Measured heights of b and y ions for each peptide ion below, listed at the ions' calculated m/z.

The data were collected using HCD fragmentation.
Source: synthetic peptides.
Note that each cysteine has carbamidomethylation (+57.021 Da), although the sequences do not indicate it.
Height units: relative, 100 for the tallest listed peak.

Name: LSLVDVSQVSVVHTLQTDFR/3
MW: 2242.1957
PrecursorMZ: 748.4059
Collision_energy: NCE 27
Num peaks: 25
201.123 16 b2
219.111 5 y3(2+)
314.207 13 b3
322.187 24 y2
413.276 7 b4
509.259 5 y8(2+)
528.303 8 b5
608.328 7 y10(2+)
627.371 3 b6
651.844 11 y11(2+)
666.321 3 y5
701.378 9 y12(2+)
765.407 8 y13(2+)
779.405 3 y6
808.923 55 y14(2+)
858.457 23 y15(2+)
880.452 6 y7
915.971 100 y16(2+)
965.505 54 y17(2+)
1017.511 14 y8
1022.047 19 y18(2+)
1065.563 13 y19(2+)
1116.580 8 y9
1215.648 5 y10
1302.680 8 y11

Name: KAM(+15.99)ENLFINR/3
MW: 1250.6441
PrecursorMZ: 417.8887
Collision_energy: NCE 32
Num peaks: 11
175.119 96 y1
200.139 28 b2
289.162 32 y2
295.634 3 b5(2+)
347.175 5 b3
402.246 100 y3
476.217 4 b4
549.314 62 y4
590.260 22 b5
662.398 3 y5
703.344 14 b6

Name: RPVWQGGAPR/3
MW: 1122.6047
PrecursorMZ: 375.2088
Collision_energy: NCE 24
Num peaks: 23
136.589 1 y2(2+)
172.108 1 y3(2+)
175.119 4 y1
200.619 1 y4(2+)
229.130 2 y5(2+)
254.161 25 b2
270.158 8 b4(2+)
272.172 14 y2
293.159 1 y6(2+)
334.187 4 b5(2+)
343.209 5 y3
353.230 52 b3
362.698 3 b6(2+)
391.209 1 b7(2+)
400.230 19 y4
457.252 100 y5
484.259 1 y9(2+)
539.309 27 b4
585.310 13 y6
667.367 4 b5
724.389 1 b6
771.390 1 y7
781.410 1 b7

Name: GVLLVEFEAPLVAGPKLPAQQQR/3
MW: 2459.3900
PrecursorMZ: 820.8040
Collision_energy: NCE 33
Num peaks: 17
157.097 19 b2
175.119 18 y1
270.181 100 b3
383.265 32 b4
646.875 11 y12(2+)
727.385 36 y6
751.944 57 y14(2+)
787.462 36 y15(2+)
840.469 12 y7
851.984 19 y16(2+)
925.518 37 y17(2+)
990.039 67 y18(2+)
1039.573 43 y19(2+)
1065.616 34 y9
1122.638 33 y10
1193.675 30 y11
1502.880 16 y14

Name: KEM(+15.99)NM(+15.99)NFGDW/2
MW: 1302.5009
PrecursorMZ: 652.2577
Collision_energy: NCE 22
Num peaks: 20
205.097 76 y1
258.145 2 b2
320.124 38 y2
377.146 17 y3
390.654 2 b6(2+)
405.180 7 b3
464.189 9 b7(2+)
492.699 3 b8(2+)
519.223 2 b4
524.214 12 y4
550.213 18 b9(2+)
638.257 6 y5
666.259 11 b5
780.302 21 b6
785.292 2 y6
899.335 5 y7
927.370 41 b7
984.391 29 b8
1046.371 1 y8
1099.418 100 b9

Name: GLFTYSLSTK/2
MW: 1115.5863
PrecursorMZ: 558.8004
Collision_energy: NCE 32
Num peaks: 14
147.113 15 y1
171.113 36 b2
248.160 11 y2
318.181 11 b3
335.193 29 y3
419.229 6 b4
448.277 14 y4
473.748 7 y8(2+)
535.309 41 y5
698.372 92 y6
782.408 2 b7
799.420 100 y7
946.488 69 y8
970.488 1 b9

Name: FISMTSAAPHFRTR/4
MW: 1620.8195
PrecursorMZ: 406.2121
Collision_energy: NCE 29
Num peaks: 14
175.119 37 y1
261.160 20 b2
271.821 5 y6(3+)
276.167 3 y2
348.190 23 y9(3+)
348.192 23 b3
358.701 18 y5(2+)
407.228 94 y6(2+)
442.746 49 y7(2+)
478.265 53 y8(2+)
521.781 74 y9(2+)
572.305 100 y10(2+)
637.825 5 y11(2+)
681.341 5 y12(2+)

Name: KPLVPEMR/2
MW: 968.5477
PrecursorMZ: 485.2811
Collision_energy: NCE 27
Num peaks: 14
175.119 6 y1
226.155 19 b2
266.631 2 y4(2+)
306.159 31 y2
316.165 1 y5(2+)
339.239 16 b3
421.234 63 y7(2+)
435.202 1 y3
438.307 23 b4
532.255 71 y4
631.323 27 y5
664.403 13 b6
744.407 39 y6
841.460 100 y7

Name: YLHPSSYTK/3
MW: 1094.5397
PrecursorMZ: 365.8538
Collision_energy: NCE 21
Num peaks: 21
147.113 8 y1
206.116 2 y3(2+)
207.610 3 b3(2+)
248.160 10 y2
249.632 1 y4(2+)
277.155 3 b2
299.653 3 b5(2+)
341.674 64 y6(2+)
343.169 1 b6(2+)
410.203 43 y7(2+)
411.224 9 y3
414.214 26 b3
424.701 1 b7(2+)
466.745 88 y8(2+)
475.224 1 b8(2+)
498.256 13 y4
585.288 14 y5
598.298 1 b5
682.341 100 y6
685.330 4 b6
848.394 3 b7

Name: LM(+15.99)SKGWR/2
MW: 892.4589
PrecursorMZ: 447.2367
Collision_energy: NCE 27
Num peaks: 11
175.119 9 y1
261.127 15 b2
273.661 1 y4(2+)
317.177 10 y5(2+)
348.159 5 b3
361.198 2 y2
390.695 60 y6(2+)
418.220 28 y3
546.315 13 y4
633.347 100 y5
780.382 10 y6

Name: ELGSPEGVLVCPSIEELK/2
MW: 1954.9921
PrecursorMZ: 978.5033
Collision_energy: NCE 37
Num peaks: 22
147.113 16 y1
243.134 21 b2
260.197 18 y2
300.155 8 b3
387.187 4 b4
389.239 11 y3
484.240 2 b5
518.282 33 y4
631.366 14 y5
718.398 12 y6
769.373 5 b8
785.413 2 y14(2+)
815.451 100 y7
882.457 3 b9
975.482 65 y8
981.525 2 b10
1074.550 33 y9
1187.634 42 y10
1286.702 6 y11
1343.724 16 y12
1472.766 5 y13
1569.819 11 y14

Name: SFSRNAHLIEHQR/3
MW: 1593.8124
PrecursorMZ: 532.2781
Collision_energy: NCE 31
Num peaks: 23
175.119 18 y1
220.622 3 y3(2+)
235.108 3 b2
303.178 8 y2
341.685 5 y5(2+)
398.227 21 y6(2+)
400.694 98 b7(2+)
440.236 32 y3
457.236 57 b8(2+)
466.757 7 y7(2+)
478.241 3 b4
513.778 12 b9(2+)
569.279 62 y4
578.299 16 b10(2+)
592.284 6 b5
663.321 27 b6
680.863 18 y11(2+)
682.363 100 y5
710.858 4 b12(2+)
795.447 43 y6
800.380 43 b7
913.464 6 b8
1155.591 4 b10